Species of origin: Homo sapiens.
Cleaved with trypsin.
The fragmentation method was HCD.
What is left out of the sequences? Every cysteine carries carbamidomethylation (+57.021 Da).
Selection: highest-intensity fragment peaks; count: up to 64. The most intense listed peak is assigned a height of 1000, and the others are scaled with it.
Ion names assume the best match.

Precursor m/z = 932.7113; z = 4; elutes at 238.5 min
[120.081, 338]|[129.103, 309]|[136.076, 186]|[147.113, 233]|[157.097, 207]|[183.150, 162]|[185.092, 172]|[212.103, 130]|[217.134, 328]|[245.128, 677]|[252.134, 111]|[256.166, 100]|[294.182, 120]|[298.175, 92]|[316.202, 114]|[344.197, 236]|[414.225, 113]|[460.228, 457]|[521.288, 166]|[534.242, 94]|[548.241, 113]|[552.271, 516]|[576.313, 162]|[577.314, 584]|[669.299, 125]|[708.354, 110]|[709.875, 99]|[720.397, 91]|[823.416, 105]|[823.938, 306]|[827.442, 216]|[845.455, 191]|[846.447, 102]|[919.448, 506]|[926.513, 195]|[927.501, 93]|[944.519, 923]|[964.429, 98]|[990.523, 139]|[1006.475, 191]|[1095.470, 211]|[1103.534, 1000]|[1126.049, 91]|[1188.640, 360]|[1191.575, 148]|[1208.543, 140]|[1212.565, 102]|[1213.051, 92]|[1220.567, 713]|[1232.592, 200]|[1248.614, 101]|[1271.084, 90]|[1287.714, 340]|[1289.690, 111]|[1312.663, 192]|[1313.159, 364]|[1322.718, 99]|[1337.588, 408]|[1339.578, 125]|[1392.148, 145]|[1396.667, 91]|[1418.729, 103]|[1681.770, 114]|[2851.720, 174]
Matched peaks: {"120.081": "imm F", "129.103": "y_1-18", "136.076": "imm Y", "147.113": "y_1", "157.097": "internal PS-28", "185.092": "internal PS", "212.103": "internal NP", "217.134": "internal PF-28", "245.128": "internal PF", "294.182": "y_2", "298.175": "internal TVP", "344.197": "internal VPF", "414.225": "b_8-18(2+)", "460.228": "y_7(2+)", "521.288": "b_10(2+)", "552.271": "y_9(2+)", "576.313": "b_5", "577.314": "y_4", "708.354": "y_5", "827.442": "b_8-18", "845.455": "b_8", "919.448": "y_7", "926.513": "b_9-18", "927.501": "b_9-17", "944.519": "b_9", "1006.475": "y_8", "1103.534": "y_9", "1126.049": "b_21(2+)", "1188.640": "b_11", "1191.575": "b_22(2+)", "1220.567": "y_21(2+)", "1232.592": "y_10", "1287.714": "b_12", "1312.663": "b_24(2+)", "1313.159": "b_24(2+) iso1", "1392.148": "y_24(2+)"}
Likeliest peptide: KIGYNPATVPFVPISGWHGDNMLEPSPNMPWFK isolated at M+1 0.90
Calculated monoisotopic mass: 3725.8163 Da; Explained intensity: 75%; Cleavages seen: 16 of 32; Protein: Elongation factor 1-alpha 2 (EEF1A2, Q05639); Position in protein: 180-212; Organism: Homo sapiens; Measured neutral mass: 3726.816 Da (M+1 peak)